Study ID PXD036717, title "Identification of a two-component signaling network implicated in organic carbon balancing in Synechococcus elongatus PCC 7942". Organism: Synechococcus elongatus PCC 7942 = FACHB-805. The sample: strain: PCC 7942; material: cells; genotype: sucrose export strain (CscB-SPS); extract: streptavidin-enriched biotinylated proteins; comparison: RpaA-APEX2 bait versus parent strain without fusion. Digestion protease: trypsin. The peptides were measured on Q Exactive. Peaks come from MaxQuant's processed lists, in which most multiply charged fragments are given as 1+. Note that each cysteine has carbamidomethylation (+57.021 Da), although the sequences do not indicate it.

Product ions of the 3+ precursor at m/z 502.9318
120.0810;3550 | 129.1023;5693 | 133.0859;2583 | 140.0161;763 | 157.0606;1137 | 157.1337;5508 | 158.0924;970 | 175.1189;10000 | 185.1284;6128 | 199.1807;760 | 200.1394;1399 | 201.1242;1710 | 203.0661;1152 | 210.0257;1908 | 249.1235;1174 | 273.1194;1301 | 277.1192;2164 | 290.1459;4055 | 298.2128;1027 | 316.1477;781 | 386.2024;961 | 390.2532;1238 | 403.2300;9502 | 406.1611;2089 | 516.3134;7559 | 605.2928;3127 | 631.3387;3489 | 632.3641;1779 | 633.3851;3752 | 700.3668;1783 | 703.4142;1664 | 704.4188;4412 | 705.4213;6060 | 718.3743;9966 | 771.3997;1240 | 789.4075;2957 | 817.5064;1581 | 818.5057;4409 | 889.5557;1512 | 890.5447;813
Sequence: AKFEELASDLIDR
Conf.: very strong, 99%
PTMs: none; Monoisotopic mass: 1505.7726 Da; Mass error: +0.7 ppm; Matched intensity: 65%; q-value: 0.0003; Precursor neutral mass: 1505.774 Da; Residues whose order the peaks leave open: A1-K2, F3-E5
Interpreted peaks:
120.0810;3550 (Imm-F) | 129.1023;5693 (none) | 133.0859;2583 (none) | 140.0161;763 (none) | 157.0606;1137 (none) | 157.1337;5508 (internal-LA-CO) | 158.0924;970 (y1-NH3) | 175.1189;10000 (y1) | 185.1284;6128 (internal-LA) | 199.1807;760 (none) | 200.1394;1399 (b2) | 201.1242;1710 (none) | 203.0661;1152 (internal-SD) | 210.0257;1908 (none) | 249.1235;1174 (internal-FE-CO) | 273.1194;1301 (y2-NH3) | 277.1192;2164 (internal-FE) | 290.1459;4055 (y2) | 298.2128;1027 (none) | 316.1477;781 (internal-SDL) | 386.2024;961 (y3-NH3) | 390.2532;1238 (none) | 403.2300;9502 (y3) | 406.1611;2089 (internal-FEE) | 516.3134;7559 (y4) | 605.2928;3127 (b5) | 631.3387;3489 (y5) | 632.3641;1779 (none) | 633.3851;3752 (none) | 700.3668;1783 (b6-H2O) | 703.4142;1664 (none) | 704.4188;4412 (none) | 705.4213;6060 (none) | 718.3743;9966 (b6) | 771.3997;1240 (b7-H2O) | 789.4075;2957 (b7) | 817.5064;1581 (none) | 818.5057;4409 (none) | 889.5557;1512 (none) | 890.5447;813 (none)